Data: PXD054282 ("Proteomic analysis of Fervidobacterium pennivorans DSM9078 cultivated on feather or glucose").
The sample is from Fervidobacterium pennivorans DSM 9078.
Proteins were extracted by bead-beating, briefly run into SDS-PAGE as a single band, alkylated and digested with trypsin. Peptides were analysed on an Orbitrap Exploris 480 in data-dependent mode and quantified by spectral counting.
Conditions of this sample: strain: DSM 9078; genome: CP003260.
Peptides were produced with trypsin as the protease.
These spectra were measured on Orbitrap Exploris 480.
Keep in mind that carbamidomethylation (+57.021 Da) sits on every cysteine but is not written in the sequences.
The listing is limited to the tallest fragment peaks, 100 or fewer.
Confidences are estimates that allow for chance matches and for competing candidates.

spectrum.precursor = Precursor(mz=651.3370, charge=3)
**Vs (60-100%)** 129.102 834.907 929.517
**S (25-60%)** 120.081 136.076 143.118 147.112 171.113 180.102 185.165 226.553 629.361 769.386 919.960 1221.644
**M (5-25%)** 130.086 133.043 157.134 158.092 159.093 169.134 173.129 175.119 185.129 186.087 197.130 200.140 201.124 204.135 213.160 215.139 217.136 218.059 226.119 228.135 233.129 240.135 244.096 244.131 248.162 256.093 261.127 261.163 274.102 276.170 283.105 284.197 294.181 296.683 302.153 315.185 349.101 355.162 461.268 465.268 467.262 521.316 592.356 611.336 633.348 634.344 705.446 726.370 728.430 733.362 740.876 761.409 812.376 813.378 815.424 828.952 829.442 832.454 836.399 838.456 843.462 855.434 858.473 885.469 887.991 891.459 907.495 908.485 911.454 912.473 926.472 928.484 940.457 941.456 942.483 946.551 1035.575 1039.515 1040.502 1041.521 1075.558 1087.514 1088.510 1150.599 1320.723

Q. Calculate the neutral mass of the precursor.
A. Take the m/z, subtract 1.00728, multiply what remains by 3, and you get 1950.989 Da.

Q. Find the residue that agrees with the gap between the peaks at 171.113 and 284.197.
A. Observed 113.084, residue mass 113.084, matched to leucine or isoleucine (L/I).

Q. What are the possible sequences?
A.
  IGIMGCVADKEKENLFK (confidence 0.99)

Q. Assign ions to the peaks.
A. {"y1": 147.112, "y2": 294.181, "y3^2": 204.135, "y7": 907.495, "y8": 1035.575, "y9": 1150.599, "y10": 1221.644, "y10^2": 611.336, "y11": 1320.723, "y12^2": 740.876, "y13^2": 769.386, "y14^2": 834.907, "y15^2": 891.459, "y16^2": 919.960, "b2": 171.113, "b3": 284.197, "y1-18": 129.102, "y1-17": 130.086, "y2-18": 276.170, "y6-17": 761.409, "y16-17^2": 911.454, "a2": 143.118, "internal-GIM": 302.153, "internal-MGC": 349.101, "imm(F)": 120.081, "imm(C(cam))": 133.043}

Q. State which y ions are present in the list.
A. y1, y2, y3, y7, y8, y9, y10, y11, y12, y13, y14, y15 and y16.

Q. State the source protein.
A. tRNA-2-methylthio-N(6)-dimethylallyladenosine synthase (miaB, H9UAU4), residues 70 to 86.

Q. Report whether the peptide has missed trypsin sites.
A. Missed sites: 2, after K10 and K12.

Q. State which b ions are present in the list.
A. b2 and b3.